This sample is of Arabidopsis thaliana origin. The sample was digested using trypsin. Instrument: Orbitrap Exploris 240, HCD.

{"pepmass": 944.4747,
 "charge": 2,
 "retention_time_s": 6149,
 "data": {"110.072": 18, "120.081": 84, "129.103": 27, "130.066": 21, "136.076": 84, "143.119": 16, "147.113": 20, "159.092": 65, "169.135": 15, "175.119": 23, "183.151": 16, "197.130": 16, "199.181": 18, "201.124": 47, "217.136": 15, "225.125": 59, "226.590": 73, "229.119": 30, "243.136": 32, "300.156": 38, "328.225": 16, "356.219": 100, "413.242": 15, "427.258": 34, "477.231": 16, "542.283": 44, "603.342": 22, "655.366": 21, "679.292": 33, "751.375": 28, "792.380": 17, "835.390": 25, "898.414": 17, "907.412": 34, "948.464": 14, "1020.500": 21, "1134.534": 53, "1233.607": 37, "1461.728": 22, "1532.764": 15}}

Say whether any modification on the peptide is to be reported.
Yes, the peptide bears acetylation on the N-terminus.

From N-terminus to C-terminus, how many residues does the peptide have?
Peptide length = 17 residues.

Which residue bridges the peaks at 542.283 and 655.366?
A difference of 113.083 is observed; it matches leucine or isoleucine (L/I), residue mass 113.084.

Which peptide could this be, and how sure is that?
#1 [+42.0106]-SLLADLVNLDISDNSEK, probability 0.90

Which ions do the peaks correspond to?
y1 147.11; y4 477.23; y6 679.29; y7 792.38; y8 907.41; y9 1020.50; y10 1134.53; y11 1233.61; y13 1461.73; y14 1532.76; b2 243.14; b3 356.22; b4 427.26; b5 542.28; b6 655.37; y1-H2O 129.10; b2-H2O 225.13; a3 328.23; int. IS 201.12; int. DL 229.12; int. LAD 300.16; int. LLAD 413.24

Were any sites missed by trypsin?
Missed cleavages: none.

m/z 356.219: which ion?
m/z 356.219, ion b3, the first 3 residues (SLL), charge 1+.